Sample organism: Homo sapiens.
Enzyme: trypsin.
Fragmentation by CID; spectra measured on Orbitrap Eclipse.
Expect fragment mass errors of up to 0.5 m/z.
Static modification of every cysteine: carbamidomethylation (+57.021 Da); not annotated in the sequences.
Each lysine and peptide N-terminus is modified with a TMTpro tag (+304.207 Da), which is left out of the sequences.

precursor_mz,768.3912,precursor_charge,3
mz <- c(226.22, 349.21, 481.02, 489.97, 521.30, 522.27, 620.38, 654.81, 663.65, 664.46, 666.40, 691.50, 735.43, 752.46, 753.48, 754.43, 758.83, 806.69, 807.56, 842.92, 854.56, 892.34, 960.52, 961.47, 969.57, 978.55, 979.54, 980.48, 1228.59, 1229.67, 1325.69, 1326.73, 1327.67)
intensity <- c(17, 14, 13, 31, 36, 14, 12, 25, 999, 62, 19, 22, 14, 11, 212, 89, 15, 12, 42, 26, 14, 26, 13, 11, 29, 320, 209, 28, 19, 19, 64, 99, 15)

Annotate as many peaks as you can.
y3+ +SSR	349.21
y5+ +TA	521.30
y6+ +V	620.38
y7+ +A	691.50
y11+	1228.59
y12+ +P	1325.69
y12++	663.65
b3+ +VDF	666.40
b4+ +S	753.48
b6+ +PQ	978.55
b6++	489.97
y5+ isotope	522.27
b4+ isotope	754.43
b6+ isotope	979.54
y11+ isotope	1229.67

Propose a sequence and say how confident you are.
* VDFSPQPPYNYAVTASSR	99%

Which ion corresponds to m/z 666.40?
m/z 666.40 is b3+: the first 3 residues (VDF), charge 1+.

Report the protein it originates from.
U3 small nucleolar RNA-associated protein 15 homolog (UTP15, Q8TED0), residues 44 to 61.

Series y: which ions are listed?
y3, y5, y6, y7, y11 and y12.